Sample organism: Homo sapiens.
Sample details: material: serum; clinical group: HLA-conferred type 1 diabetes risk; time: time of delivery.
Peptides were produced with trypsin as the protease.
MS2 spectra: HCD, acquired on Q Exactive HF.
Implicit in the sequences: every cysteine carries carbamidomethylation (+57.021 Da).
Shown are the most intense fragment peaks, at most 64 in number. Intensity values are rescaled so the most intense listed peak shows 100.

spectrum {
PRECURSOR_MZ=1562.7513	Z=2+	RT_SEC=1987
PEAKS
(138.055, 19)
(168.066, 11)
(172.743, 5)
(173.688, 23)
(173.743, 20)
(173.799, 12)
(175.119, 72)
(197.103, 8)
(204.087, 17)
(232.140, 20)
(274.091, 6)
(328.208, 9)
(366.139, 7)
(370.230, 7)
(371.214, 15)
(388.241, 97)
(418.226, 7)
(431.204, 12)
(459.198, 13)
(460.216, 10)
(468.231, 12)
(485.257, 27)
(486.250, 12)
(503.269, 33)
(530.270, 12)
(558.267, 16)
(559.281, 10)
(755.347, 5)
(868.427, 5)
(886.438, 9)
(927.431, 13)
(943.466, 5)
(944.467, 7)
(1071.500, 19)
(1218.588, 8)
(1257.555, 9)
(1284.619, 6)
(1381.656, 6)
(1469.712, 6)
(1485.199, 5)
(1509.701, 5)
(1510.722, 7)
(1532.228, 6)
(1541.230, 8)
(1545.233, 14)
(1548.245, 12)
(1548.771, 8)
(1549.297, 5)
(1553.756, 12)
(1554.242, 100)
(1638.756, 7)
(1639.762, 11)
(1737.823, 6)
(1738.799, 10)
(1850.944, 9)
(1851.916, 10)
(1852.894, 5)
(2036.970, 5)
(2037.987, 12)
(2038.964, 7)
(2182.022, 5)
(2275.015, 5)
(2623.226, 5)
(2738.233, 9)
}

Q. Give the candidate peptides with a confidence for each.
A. FSSHVGGTLGQFYQEVLWGSPAASDDGRR
P(correct): 99%
Could also be: none close

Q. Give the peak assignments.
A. y1+ at 175.119, y3-H2O+ at 370.230, y3-NH3+ at 371.214, y3+ at 388.241, a4+ at 431.204, b4+ at 459.198, y4-H2O+ at 485.257, y4-NH3+ at 486.250, y4+ at 503.269, a5+ at 530.270, b5+ at 558.267, b14++ at 755.347, b9-H2O+ at 868.427, b9+ at 886.438, y9-NH3+ at 927.431, b10+ at 943.466, y9+ at 944.467, b12+ at 1218.588, y12-NH3+ at 1257.555, b13+ at 1381.656, y14-NH3+ at 1469.712, b14+ at 1509.701, precursor-H2O++ at 1553.756, precursor-NH3++ at 1554.242, b15+ at 1638.756, b15+ M+1 at 1639.762, b16+ at 1737.823, b18+ at 2036.970, b18+ M+1 at 2037.987, y19+ at 2182.022

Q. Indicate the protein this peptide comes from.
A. Inter-alpha-trypsin inhibitor heavy chain H4 (ITIH4, Q14624), residues 867 to 895.